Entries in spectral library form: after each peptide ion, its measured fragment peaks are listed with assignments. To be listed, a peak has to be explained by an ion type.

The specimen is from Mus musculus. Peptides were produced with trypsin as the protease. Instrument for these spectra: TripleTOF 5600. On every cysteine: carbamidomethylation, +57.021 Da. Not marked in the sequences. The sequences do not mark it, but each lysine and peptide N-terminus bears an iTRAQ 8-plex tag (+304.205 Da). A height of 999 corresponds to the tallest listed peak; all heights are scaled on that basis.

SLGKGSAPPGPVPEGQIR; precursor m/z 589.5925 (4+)
(158.092,91) (y1-NH3)
(175.118,199) (y1)
(252.133,135) (int. PPG)
(392.242,73) (b1)
(412.182,78) (int. PEGQ)
(473.283,265) (y4)
(602.326,178) (y5)
(605.369,251) (b7(2+))
(682.344,67) (y6-NH3)
(699.378,999) (y6)
(895.507,58) (y8)
(952.524,58) (y9)
(1049.575,86) (y10)
(1120.682,63) (b6-H2O)
(1138.693,104) (b6)
(1191.722,62) (b7-H2O)
(1460.862,241) (b10)
How sure: 99%

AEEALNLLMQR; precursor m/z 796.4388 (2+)
(175.119,594) (y1)
(376.252,796) (b1)
(434.224,264) (y3)
(505.302,353) (b2)
(634.336,382) (b3)
(705.373,545) (b4)
(774.432,441) (y6)
(818.462,353) (b5)
(958.545,634) (y8)
(1045.574,500) (b7)
(1087.595,353) (y9)
(1158.674,264) (b8)
(1216.640,999) (y10)
How sure: 99%

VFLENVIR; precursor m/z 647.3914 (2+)
(175.120,241) (y1)
(404.278,499) (b1)
(501.309,200) (y4)
(551.342,112) (b2)
(630.349,144) (y5)
(743.444,188) (y6)
(890.511,950) (y7)
(907.512,209) (b5)
(989.579,999) (b6-NH3)
How sure: 99%